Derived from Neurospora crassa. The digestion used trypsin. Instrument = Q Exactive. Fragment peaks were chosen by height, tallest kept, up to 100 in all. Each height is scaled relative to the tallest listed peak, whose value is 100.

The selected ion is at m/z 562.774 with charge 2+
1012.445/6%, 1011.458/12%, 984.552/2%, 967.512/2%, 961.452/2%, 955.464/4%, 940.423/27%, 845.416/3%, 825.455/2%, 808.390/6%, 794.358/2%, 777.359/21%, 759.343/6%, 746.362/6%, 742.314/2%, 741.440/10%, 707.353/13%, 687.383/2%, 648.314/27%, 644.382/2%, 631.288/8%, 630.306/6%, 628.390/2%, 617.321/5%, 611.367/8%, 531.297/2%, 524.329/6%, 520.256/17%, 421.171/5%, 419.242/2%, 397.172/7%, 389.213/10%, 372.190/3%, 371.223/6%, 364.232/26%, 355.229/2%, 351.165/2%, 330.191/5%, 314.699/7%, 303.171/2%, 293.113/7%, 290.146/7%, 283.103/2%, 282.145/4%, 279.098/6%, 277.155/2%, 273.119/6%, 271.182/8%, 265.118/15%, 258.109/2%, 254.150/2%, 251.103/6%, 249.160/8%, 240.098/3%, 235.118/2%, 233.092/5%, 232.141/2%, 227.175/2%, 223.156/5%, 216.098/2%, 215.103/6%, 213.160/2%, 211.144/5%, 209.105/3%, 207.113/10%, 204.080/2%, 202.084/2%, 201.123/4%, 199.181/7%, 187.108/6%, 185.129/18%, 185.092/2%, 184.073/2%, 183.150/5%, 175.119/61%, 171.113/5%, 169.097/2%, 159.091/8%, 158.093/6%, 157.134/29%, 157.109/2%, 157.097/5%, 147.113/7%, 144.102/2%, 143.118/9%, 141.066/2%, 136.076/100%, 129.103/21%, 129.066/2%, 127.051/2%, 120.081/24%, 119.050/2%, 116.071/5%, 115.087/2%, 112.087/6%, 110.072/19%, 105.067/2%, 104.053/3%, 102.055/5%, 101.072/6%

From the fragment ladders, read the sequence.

For the precursor at m/z 562.774 in charge state 2+, the neutral mass is 1123.533 Da.

y ions in order from the C-terminus, measured from water plus a proton (19.018):
y1 175.119: +156.101 = R
y2 290.146: +115.027 = D
y3 389.213: +99.067 = V
y4 520.256: +131.043 = M
y5 648.314: +128.058 = Q
y6 777.359: +129.045 = E
y7 940.423: +163.064 = Y
y8 1011.458: +71.035 = A
What is left from the last y ion to MH+: 113.08 = L/I

Answer: the peptide is LAYEQMVDR, with calculated mass 1123.533 Da. Telling L from I takes more than these masses.

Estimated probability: 99%
Assignments: y(1) 175.119; y(2) 290.146; y(3) 389.213; y(4) 520.256; y(5) 648.314; y(6) 777.359; y(7) 940.423; y(8) 1011.458; b(2) 185.129; y(1)-H2O 157.109; y(1)-NH3 158.093; y(2)-NH3 273.119; y(3)-NH3 372.190; y(5)-H2O 630.306; y(5)-NH3 631.288; y(6)-H2O 759.343; a(2) 157.134; internal VD-CO 187.108; internal VD 215.103; internal EQ-H2O 240.098; internal EQ 258.109; internal YE-CO 265.118; internal YE 293.113; internal YEQ 421.171; imm Q 101.072; imm E 102.055; imm M 104.053; imm R-NH3 112.087; imm Y 136.076